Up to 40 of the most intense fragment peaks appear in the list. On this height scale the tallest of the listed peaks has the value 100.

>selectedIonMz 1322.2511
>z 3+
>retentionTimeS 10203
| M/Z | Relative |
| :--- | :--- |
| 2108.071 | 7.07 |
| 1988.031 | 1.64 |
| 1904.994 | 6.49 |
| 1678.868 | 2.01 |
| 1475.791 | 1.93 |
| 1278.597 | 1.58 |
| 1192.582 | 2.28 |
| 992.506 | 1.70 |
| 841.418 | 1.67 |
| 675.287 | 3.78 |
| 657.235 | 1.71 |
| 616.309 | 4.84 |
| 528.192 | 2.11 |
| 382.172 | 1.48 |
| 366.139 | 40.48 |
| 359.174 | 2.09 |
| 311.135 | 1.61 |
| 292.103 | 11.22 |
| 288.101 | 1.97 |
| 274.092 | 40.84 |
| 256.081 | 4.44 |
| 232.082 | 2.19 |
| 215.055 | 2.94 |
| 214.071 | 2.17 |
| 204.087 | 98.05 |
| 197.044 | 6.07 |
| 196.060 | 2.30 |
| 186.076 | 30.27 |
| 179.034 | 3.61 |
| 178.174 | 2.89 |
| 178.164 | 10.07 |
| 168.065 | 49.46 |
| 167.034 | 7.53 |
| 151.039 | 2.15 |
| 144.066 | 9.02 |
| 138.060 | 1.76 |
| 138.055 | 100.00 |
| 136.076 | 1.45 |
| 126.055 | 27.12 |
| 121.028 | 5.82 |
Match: no confident match

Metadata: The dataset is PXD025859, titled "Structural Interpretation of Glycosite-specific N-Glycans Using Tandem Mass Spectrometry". Sample details: organism: Mus musculus; material: brain; treatment: untreated; extract: C18 desalting, MAX then HILIC glycopeptide enrichment. enzyme=trypsin. Instrument and fragmentation method: Orbitrap Fusion Lumos, HCD.